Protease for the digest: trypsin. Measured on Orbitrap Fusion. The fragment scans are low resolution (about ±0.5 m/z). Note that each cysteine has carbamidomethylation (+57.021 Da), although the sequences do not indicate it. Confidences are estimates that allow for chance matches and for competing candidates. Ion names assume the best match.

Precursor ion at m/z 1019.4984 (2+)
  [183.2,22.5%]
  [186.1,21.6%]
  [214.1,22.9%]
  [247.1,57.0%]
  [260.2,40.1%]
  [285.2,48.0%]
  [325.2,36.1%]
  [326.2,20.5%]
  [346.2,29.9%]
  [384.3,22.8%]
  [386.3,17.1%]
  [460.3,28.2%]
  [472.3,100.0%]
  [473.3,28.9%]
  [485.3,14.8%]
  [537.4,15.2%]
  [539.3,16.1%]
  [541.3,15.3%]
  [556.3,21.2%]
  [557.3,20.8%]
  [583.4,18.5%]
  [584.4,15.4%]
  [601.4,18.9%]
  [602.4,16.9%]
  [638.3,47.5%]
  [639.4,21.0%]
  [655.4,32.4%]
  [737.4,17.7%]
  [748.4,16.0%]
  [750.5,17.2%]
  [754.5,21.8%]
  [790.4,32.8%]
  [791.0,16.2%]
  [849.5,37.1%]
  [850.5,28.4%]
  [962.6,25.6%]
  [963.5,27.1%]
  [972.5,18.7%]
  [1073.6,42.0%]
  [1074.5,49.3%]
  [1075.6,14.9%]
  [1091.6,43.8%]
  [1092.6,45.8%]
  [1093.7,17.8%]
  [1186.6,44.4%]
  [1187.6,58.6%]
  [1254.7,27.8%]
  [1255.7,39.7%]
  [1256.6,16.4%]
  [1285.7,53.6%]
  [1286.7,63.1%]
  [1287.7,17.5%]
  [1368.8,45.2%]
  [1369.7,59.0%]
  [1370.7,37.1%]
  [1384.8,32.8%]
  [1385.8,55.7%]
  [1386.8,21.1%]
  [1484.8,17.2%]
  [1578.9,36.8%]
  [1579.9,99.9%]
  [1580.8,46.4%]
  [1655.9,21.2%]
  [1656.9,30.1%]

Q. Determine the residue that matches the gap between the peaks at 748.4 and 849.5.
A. Gap 101.1: threonine (T), residue mass 101.0.

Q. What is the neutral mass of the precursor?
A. With 1.00728 as the proton mass, (m/z − 1.00728) × 2 = 2036.982 Da.

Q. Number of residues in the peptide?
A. 17 residues.

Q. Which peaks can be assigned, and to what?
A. 260.2 -> y(2) +LK | 472.3 -> y(4) +PD | 601.4 -> y(5) +E | 748.4 -> y(6) +F | 849.5 -> y(7) +T | 962.6 -> y(8) +L | 1091.6 -> y(9) +E | 1254.7 -> y(10) +Y | 1368.8 -> y(11) +N | 1578.9 -> y(13) +PI | 247.1 -> b(2) +MD | 346.2 -> b(3) +V | 460.3 -> b(4) +N | 557.3 -> b(5) +P | 583.4 -> y(5)-18 | 537.4 -> y(9)-18(2+) | 539.3 -> b(5)-18 | 473.3 -> y(4) isotope

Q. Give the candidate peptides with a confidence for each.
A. MDVNPINYELTFEPDLK (almost certain)

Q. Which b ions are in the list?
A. b2, b3, b4 and b5.

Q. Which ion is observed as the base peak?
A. The peak at m/z 472.3 comes from y(4), that is, the last 4 residues (PDLK), charge 1+.